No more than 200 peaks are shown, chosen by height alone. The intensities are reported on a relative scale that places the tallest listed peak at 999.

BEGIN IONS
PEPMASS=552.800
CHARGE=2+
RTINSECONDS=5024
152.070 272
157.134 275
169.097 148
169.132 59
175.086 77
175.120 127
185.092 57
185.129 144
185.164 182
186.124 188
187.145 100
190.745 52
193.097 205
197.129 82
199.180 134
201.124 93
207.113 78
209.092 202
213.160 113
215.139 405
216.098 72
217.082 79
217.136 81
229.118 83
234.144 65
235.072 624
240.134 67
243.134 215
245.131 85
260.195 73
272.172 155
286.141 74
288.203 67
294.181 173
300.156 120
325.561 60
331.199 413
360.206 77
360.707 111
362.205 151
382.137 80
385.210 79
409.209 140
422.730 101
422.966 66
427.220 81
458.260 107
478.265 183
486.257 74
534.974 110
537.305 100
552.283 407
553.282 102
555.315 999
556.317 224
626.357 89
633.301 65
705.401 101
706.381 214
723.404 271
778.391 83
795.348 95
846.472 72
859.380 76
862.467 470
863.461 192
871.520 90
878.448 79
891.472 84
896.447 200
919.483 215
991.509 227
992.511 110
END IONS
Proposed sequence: IEGVEVFPSK
Match confidence: 0.99
Modified residues: none
Molecular formula: C51H81N11O16
Monoisotopic mass: 1103.5863 Da
Matched intensity: 23%
From protein: Histidinol-phosphate aminotransferase (hisC, O67857)
Position in protein: 278-287
Protein's organism: Aquifex aeolicus
Neutral mass: 1103.585 Da
Peak identities: 215.139 a2, 234.144 y2, 243.134 b2, 286.141 internal-EGV, 300.156 b3, 331.199 y3, 385.210 internal-GVEV, 422.730 y8-H2O^2, 478.265 y4, 706.381 y6, 862.467 y8, 991.509 y9, 992.511 y9 M+1

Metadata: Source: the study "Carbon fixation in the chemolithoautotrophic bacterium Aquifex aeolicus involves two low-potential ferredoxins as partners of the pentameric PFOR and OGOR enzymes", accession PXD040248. Organism(s): Aquifex aeolicus. Digestion of the proteins employed trypsin. The instrument was Q Exactive, and the fragmentation method was HCD.